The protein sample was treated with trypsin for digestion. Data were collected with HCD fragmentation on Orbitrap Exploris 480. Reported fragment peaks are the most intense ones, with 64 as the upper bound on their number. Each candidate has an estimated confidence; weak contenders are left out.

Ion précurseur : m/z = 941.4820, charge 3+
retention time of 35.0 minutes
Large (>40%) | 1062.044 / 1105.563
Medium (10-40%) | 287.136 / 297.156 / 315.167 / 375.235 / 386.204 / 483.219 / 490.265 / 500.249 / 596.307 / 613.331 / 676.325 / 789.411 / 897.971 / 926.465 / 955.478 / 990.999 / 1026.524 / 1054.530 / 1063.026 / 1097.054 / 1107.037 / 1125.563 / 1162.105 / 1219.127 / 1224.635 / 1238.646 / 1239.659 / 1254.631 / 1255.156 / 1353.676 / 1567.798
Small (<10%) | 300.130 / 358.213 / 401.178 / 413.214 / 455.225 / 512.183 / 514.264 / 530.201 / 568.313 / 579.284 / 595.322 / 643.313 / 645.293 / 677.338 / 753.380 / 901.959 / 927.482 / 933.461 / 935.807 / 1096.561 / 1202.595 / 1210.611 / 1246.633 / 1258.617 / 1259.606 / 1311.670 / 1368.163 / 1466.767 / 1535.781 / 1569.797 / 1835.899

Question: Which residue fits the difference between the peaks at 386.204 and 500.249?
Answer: Observed difference: 114.045. Matching residue: asparagine (N). Residue mass: 114.043.

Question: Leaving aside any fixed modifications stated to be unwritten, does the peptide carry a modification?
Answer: Yes, the following: deamidation on N24.

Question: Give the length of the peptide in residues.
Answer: The peptide has 27 residues.

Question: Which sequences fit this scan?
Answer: VTNANLSAAADNLTLEVAQHLGEN[Deamidated]TVR
Estimated probability: 0.99

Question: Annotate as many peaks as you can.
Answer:
375.235 → y3+
490.265 → y4+
676.325 → y6+
789.411 → y7+
926.465 → y8+
1054.530 → y9+
1125.563 → y10+
1224.635 → y11+
1353.676 → y12+
677.338 → y12++
1466.767 → y13+
1567.798 → y14+
897.971 → y16++
955.478 → y17++
990.999 → y18++
1026.524 → y19++
1062.044 → y20++
1105.563 → y21++
1162.105 → y22++
1219.127 → y23++
1254.631 → y24++
1311.670 → y25++
315.167 → b3+
386.204 → b4+
500.249 → b5+
613.331 → b6+
358.213 → y3-NH3+
455.225 → y8-NH3++
1096.561 → y21-H2O++
1097.054 → y21-NH3++
1210.611 → y23-NH3++
297.156 → b3-H2O+
483.219 → b5-NH3+
595.322 → b6-H2O+
596.307 → b6-NH3+
753.380 → b8-H2O+
935.807 → p-NH3+++
287.136 → TNA internal
300.130 → NAN internal
401.178 → TNAN internal
413.214 → NANL internal

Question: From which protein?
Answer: ATP synthase subunit beta (atpD, Q1CX36), residues 37 to 63.

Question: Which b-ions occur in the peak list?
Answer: b3, b4, b5 and b6.